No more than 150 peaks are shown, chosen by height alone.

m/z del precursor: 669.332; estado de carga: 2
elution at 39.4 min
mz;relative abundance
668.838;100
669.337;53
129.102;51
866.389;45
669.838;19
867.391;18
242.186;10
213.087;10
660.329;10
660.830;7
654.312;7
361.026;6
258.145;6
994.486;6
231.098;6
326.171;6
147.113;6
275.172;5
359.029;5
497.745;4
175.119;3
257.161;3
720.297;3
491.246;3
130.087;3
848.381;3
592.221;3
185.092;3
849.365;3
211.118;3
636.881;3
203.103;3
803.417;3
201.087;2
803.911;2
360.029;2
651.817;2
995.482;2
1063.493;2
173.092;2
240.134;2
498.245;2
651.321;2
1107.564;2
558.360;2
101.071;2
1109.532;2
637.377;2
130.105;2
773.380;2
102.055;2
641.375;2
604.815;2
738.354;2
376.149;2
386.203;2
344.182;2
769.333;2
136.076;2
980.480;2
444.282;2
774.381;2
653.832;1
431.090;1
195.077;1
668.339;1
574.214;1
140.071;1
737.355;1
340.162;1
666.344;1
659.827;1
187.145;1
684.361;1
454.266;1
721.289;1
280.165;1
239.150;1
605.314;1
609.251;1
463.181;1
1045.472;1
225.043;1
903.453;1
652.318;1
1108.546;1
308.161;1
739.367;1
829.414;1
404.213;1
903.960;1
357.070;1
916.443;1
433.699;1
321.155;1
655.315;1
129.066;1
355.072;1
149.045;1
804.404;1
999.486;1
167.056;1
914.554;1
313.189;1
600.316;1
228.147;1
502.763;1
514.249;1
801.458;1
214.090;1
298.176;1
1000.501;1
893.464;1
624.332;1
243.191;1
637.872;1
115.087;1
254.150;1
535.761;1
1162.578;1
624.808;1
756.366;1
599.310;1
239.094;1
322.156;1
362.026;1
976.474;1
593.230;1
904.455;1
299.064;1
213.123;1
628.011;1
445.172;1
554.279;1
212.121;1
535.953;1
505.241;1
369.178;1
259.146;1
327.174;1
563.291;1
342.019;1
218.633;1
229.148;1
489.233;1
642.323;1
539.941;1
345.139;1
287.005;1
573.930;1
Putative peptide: ETLKPDYSEQK - confident
Elemental formula: C58H92N14O22 | Theoretical neutral mass: 1336.6511 Da | Bonds covered: 10 of 10 | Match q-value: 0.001 | Protein match: FMR1-interacting protein NUFIP2 (Nufip2, Q5F2E7) | Residues: 259-269 | Protein's organism: Mus musculus
Identified fragments: imm(Q) = 101.07, a_1 = 102.06, y_1-H2O = 129.10, y_1-NH3 = 130.09, y_1-H2O isotope = 130.11, imm(Y) = 136.08, y_1 = 147.11, a_2 = 203.10, b_2-H2O = 213.09, b_2-H2O isotope = 214.09, b_2 = 231.10, internal LK = 242.19, internal LK isotope = 243.19, y_2-H2O = 257.16, y_2-NH3 = 258.15, y_2-NH3 isotope = 259.15, y_2 = 275.17, b_3-H2O = 326.17, b_3-H2O isotope = 327.17, b_3 = 344.18, internal SEQ = 345.14, internal PDY = 376.15, y_3-H2O = 386.20, y_3 = 404.21, y_7++ = 433.70, b_4-H2O = 454.27, internal PDYS = 463.18, y_8-NH3++ = 489.23, y_4 = 491.25, y_8++ = 497.75, y_8++ isotope = 498.25, internal PDYSE = 592.22, y_10++ = 604.82, y_10++ isotope = 605.31, y_5 = 654.31, y_5 isotope = 655.32, p-H2O++ = 660.33, p-H2O++ isotope = 660.83, b_6-H2O = 666.34, p++ = 669.34, p++ isotope = 669.84, b_6 = 684.36, y_6 = 769.33, b_7-H2O = 829.41, y_7-H2O = 848.38, y_7-NH3 = 849.37, y_7 = 866.39, y_7 isotope = 867.39, b_8-H2O = 916.44, y_8-H2O = 976.47, y_8 = 994.49, y_8 isotope = 995.48, b_9 = 1063.49, y_9 = 1107.56

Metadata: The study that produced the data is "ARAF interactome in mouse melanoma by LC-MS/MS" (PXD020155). Organism of origin: Mus musculus. Experimental condition: strain: NRAS-mutated mouse melanoma cells; material: cultured melanoma cells; medium: HAM F-12 with 10% fetal bovine serum; extract: anti-ARAF immunoprecipitation, on-bead tryptic digest. Peptides were generated by digestion with trypsin. The measurements used Q Exactive HF-X as the mass spectrometer and HCD for fragmentation.